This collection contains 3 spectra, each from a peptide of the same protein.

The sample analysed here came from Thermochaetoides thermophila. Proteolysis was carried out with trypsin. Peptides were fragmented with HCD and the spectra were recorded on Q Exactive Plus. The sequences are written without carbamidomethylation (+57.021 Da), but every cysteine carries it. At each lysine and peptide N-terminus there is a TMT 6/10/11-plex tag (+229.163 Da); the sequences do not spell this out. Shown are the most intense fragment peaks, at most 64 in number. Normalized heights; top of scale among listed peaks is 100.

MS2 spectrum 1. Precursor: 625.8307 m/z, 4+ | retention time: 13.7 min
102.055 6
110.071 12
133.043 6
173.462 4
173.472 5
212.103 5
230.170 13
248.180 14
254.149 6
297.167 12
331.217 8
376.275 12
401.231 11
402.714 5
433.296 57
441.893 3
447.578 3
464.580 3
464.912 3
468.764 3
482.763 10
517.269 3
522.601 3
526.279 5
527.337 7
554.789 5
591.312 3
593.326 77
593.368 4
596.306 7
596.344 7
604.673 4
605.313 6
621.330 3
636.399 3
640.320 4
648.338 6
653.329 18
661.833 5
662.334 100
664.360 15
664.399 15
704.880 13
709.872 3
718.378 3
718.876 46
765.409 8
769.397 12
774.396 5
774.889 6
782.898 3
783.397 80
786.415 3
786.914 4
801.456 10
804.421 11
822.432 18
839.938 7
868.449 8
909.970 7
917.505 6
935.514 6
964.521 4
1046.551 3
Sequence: TPVHHYSGTNIELGTACGK (near certain)
Peak labels: y1 +K (376.275); y2 +G (433.296); y3 +C (593.326); y3(2+) (297.167); y4 +A (664.360); y5 +T (765.409); y6 +G (822.432); y7 +L (935.514); b1 +T (331.217); b3 +PV (527.337); b4 +H (664.399); b5 +H (801.456); b5(2+) (401.231); b6 +Y (964.521); b6(2+) (482.763); b7(2+) +S (526.279); b8(2+) +G (554.789); b9(2+) +T (605.313); b10(2+) +N (662.334); b10(3+) (441.893); b11(2+) +I (718.876); b12(2+) +E (783.397); b12(3+) (522.601); b13(2+) +L (839.938); b14(2+) +G (868.449); y6-18 (804.421); y6-18(2+) (402.714); y7-18 (917.505); y8-18 (1046.551); b7-18(2+) (517.269); b9-18(2+) (596.306); b10-18(2+) (653.329); b11-18(2+) (709.872); b12-18(2+) (774.396); b12-17(2+) (774.889); b15-18(2+) (909.970); a4 (636.399); prec-18(4+) (621.330); E immonium (102.055); H immonium (110.071); C(cam) immonium (133.043); cleaved tag (230.170)

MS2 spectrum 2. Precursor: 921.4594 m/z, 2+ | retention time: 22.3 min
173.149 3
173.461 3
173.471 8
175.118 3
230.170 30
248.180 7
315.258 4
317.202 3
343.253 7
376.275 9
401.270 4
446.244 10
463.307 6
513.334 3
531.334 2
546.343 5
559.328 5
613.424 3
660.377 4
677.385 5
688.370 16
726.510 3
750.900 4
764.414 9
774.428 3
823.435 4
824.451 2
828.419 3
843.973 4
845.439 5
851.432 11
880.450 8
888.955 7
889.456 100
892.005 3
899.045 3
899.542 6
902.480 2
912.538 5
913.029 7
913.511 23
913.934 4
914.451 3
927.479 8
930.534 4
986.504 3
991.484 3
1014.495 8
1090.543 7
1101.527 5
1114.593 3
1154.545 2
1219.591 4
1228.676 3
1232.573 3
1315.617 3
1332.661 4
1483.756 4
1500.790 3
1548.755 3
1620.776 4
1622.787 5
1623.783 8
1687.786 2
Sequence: SELEYYSMM[Oxidation]SK (very likely); or SELEYYSM[Oxidation]MSK (long shot)
The fragments leave the site open.
Peak labels, assuming the first: y1 +K (376.275); y2 +S (463.307); y5 +SMM[Oxidation] (828.419); y6 +Y (991.484); y7 +Y (1154.545); b1 +S (317.202); b2 +E (446.244); b3 +L (559.328); b4 +E (688.370); b5 +Y (851.432); b6 +Y (1014.495); b7 +S (1101.527); b8 +M (1232.573); y3-64 (546.343); y4-64 (677.385); y5-64 (764.414); y6-64 (927.479); y7-64 (1090.543); y8-64 (1219.591); y9-64 (1332.661); a3 (531.334); a4 (660.377); a5 (823.435); a6 (986.504); prec-64(2+) (889.456); cleaved tag (230.170)

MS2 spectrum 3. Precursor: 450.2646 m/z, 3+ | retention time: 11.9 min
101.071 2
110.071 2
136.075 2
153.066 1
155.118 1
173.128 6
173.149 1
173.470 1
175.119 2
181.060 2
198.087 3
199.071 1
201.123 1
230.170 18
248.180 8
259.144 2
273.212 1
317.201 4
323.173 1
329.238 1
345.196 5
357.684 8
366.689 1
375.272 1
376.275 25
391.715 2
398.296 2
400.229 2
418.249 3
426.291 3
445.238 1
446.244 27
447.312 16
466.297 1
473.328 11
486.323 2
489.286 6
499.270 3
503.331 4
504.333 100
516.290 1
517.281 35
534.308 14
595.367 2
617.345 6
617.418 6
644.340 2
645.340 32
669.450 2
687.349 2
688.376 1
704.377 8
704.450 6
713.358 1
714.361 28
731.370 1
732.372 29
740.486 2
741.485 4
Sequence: SEAQSIGAK (near certain)
Peak labels: y1 +K (376.275); y2 +A (447.312); y3 +G (504.333); y4 +I (617.418); y5 +S (704.450); b1 +S (317.201); b2 +E (446.244); b3 +A (517.281); b4 +Q (645.340); b5 +S (732.372); y3-18 (486.323); b3-18 (499.270); b5-18 (714.361); a2 (418.249); a3 (489.286); a4 (617.345); a5 (704.377); SI-28 internal (173.128); SI internal (201.123); Q immonium (101.071); cleaved tag (230.170)

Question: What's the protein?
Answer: 60S ribosomal protein l30-like protein (CTHT_0063820, G0SEI0, Chaetomium thermophilum).

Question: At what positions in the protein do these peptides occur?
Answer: SEAQSIGAK (8-16), SELEYYSMMSK (57-67), TPVHHYSGTNIELGTACGK (68-86).

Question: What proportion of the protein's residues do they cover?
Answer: covered=39; length=108 residues; coverage=36%